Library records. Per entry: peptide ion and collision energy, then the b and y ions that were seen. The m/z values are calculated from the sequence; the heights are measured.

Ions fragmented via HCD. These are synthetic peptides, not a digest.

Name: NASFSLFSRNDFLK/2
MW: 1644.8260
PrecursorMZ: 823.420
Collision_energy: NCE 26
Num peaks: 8
147.11 100 y1
186.09 50 b2
260.20 50 y2
407.27 100 y3
620.30 50 b6
730.88 100 y12++
1026.54 50 y8
1239.58 100 b11

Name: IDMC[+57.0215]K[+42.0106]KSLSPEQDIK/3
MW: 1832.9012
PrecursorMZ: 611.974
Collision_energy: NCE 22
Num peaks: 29
147.11 6 y1
229.12 23 b2
260.20 18 y2
360.16 2 b3
365.19 44 y6++
408.71 21 y7++
409.70 6 b6++
453.21 18 b7++
465.25 2 y8++
503.28 1 y4
508.77 1 y9++
509.76 24 b8++
520.19 4 b4
553.27 51 b9++
632.33 2 y5
657.87 5 y11++
729.38 100 y6
737.88 22 y12++
787.86 15 b13++
803.40 84 y13++
816.41 71 y7
818.39 2 b6
844.41 2 b14++
860.92 67 y14++
905.42 15 b7
929.49 8 y8
1016.53 5 y9
1018.51 12 b8
1105.54 17 b9

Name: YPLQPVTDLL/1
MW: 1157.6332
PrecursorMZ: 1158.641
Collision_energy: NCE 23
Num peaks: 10
502.27 34 b4
599.32 3 b5
657.38 100 y6
698.39 40 b6
785.44 18 y7
799.43 17 b7
898.52 5 y8
914.46 34 b8
995.58 6 y9
1027.55 60 b9

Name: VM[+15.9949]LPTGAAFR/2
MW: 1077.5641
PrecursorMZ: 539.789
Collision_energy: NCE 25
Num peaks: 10
247.11 60 b2
360.20 39 b3
393.22 2 y3
416.74 12 y8++
490.26 6 y9++
521.28 3 y5
622.33 4 y6
719.38 100 y7
832.47 49 y8
979.50 1 y9

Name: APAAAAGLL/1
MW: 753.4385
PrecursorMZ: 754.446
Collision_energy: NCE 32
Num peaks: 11
169.10 19 b2
240.13 60 b3
245.19 6 y2
311.17 90 b4
373.24 6 y4
382.21 100 b5
444.28 7 y5
453.25 44 b6
510.27 50 b7
623.35 33 b8
683.41 5 y8

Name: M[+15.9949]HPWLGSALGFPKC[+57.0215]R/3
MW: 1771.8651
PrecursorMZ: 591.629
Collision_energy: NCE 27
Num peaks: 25
280.65 8 y4++
285.10 24 b2
354.19 3 y5++
382.70 3 y6++
413.19 2 b7++
439.24 4 y7++
448.71 1 b8++
505.25 1 b9++
533.76 2 b10++
546.78 4 y10++
560.30 19 y4
603.33 5 y11++
696.37 6 y12++
707.37 4 y5
744.89 100 y13++
764.39 20 y6
813.42 1 y14++
825.37 2 b7
877.47 5 y7
896.41 8 b8
948.51 1 y8
1066.51 5 b10
1092.56 4 y10
1205.65 5 y11
1213.58 1 b11

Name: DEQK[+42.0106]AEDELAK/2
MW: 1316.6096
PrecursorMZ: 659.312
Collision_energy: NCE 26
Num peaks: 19
147.11 14 y1
218.15 14 y2
245.08 21 b2
331.23 6 y3
373.14 16 b3
460.28 8 y4
473.25 6 y8++
537.28 37 y9++
543.24 27 b4
575.30 16 y5
614.28 8 b5
704.35 36 y6
743.32 1 b6
775.38 100 y7
945.49 53 y8
987.39 2 b8
1073.55 13 y9
1100.47 2 b9
1171.51 1 b10